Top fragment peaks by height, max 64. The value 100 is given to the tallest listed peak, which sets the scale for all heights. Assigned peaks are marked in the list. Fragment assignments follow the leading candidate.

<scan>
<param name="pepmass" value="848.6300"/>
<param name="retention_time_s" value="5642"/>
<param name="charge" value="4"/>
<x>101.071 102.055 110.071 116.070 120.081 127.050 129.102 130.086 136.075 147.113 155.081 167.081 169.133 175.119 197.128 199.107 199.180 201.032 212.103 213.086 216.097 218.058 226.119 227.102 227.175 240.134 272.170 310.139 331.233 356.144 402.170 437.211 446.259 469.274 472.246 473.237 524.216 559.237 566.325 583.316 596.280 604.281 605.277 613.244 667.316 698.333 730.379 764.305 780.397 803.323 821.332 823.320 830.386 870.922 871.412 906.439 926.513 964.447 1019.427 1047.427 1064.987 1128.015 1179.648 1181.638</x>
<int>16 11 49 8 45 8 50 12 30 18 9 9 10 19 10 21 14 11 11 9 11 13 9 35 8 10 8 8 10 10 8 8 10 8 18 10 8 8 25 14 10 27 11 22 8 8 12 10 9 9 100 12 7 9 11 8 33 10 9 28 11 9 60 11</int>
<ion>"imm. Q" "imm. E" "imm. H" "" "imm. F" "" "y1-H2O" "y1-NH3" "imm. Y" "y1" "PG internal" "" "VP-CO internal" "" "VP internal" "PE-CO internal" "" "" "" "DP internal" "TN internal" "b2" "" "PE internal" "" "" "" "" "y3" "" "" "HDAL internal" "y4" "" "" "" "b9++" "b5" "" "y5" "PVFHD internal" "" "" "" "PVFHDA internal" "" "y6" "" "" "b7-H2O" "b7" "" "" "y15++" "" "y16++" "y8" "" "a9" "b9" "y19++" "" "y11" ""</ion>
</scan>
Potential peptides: {"GC[+57.0215]GQRFDPETNSDDAC[+57.0215]TYHPGVPVFHDALK at M+1": 0.90}
Chemical formula: C145H212N42O49S2
Matched intensity: 67%
Bonds covered: 14 of 29
Source protein: Cysteine and histidine-rich domain-containing protein 1 (CHORDC1, Q9UHD1)
Position in protein: 9-38
Observed mass: 3390.491 Da (M+1 peak)

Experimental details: Taxonomy: Homo sapiens. Experimental condition: material: peripheral blood mononuclear cells; treatment: inflammatory stimulation plus dexamethasone; extract: cytoplasmic proteins. The digesting enzyme was trypsin. Fragmentation | HCD.